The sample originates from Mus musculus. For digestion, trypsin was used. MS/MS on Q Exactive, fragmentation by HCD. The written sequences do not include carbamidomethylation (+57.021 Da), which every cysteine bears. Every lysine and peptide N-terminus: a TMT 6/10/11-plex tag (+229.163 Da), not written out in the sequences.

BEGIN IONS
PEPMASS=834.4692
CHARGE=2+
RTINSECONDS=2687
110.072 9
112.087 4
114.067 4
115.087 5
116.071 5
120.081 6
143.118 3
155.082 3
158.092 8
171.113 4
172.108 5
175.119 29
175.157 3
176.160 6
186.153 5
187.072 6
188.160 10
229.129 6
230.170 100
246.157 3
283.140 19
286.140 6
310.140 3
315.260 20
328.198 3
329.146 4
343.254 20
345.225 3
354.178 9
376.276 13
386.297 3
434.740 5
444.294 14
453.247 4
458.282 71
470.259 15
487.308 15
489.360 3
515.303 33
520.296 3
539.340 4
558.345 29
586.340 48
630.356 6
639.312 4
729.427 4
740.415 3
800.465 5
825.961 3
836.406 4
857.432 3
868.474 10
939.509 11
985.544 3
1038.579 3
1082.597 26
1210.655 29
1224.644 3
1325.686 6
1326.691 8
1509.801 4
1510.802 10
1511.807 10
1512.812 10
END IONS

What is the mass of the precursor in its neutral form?
With 1.00728 as the proton mass, (m/z − 1.00728) × 2 = 1666.924 Da.

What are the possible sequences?
LDGAPGQAVGEVVAR
Reliability: confident

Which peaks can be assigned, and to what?
112.087 is immonium R-17 | 143.118 is int AV-28 | 155.082 is int PG | 158.092 is y1-17 | 171.113 is int AV | 175.119 is y1 | 187.072 is int GE | 229.129 is y2-17 | 230.170 is tag ion | 246.157 is y2 | 283.140 is int PGQ | 286.140 is int VGE | 315.260 is a1 | 328.198 is y3-17 | 343.254 is b1 | 345.225 is y3 | 354.178 is int APGQ | 444.294 is y4 | 453.247 is int PGQAV | 458.282 is b2 | 487.308 is a3 | 515.303 is b3 | 558.345 is a4 | 586.340 is b4 | 630.356 is y6 | 729.427 is y7 | 740.415 is b6 | 800.465 is y8 | 825.961 is prec-17^2 | 868.474 is b7 | 939.509 is b8 | 985.544 is y10 | 1038.579 is b9 | 1082.597 is y11 | 1210.655 is y13 | 1224.644 is b11 | 1325.686 is y14 | 1326.691 is y14 isotope

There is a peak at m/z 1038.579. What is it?
What appears at m/z 1038.579 is b9, namely the first 9 residues (LDGAPGQAV), charge 1+.

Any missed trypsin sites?
None were missed.

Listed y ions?
y1, y2, y3, y4, y6, y7, y8, y10, y11, y13 and y14.

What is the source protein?
Signal-induced proliferation-associated protein 1 (Sipa1, P46062), residues 656 to 670.